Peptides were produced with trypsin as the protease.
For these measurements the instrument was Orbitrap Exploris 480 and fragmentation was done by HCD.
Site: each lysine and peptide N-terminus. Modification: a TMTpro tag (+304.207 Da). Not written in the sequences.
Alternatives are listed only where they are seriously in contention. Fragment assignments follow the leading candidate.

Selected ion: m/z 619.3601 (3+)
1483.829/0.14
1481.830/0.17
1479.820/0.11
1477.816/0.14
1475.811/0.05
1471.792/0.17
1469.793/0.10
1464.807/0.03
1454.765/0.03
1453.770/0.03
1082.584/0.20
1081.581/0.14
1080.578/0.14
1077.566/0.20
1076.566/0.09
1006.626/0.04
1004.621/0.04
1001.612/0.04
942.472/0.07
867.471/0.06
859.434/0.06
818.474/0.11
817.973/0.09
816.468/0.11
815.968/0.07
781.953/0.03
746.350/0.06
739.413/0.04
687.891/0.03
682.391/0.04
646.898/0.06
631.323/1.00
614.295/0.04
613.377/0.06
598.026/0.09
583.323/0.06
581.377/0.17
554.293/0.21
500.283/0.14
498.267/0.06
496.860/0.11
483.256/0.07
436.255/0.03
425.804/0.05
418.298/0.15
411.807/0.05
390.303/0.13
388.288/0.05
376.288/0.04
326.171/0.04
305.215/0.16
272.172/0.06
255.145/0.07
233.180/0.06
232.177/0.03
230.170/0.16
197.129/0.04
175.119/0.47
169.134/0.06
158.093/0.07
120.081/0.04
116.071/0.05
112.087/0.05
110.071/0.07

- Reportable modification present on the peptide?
  Yes. On the peptide: oxidation on M3.

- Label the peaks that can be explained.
  112.087 R-NH3 immonium; 158.093 y_1-NH3; 175.119 y_1; 305.215 whole tag; 326.171 int PVE; 390.303 a_1; 418.298 b_1; 425.804 b_2++; 483.256 y_4-NH3; 500.283 y_4; 598.026 precursor-CH4SO+++; 613.377 b_5++; 614.295 y_5-NH3; 631.323 y_5; 746.350 y_6; 859.434 y_7; 942.472 y_8-CH4SO

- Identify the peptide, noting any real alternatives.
  IKM(+15.99)IDMPVER
ID confidence: 99%

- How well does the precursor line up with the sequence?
  theoretical_mz=619.3592; error=+1.5 ppm.

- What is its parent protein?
  RNA-binding protein with serine-rich domain 1 (RNPS1, Q15287), residues 187 to 196.

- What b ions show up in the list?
  b1, b2 and b5.

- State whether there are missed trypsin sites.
  Missed sites: 1, after K2.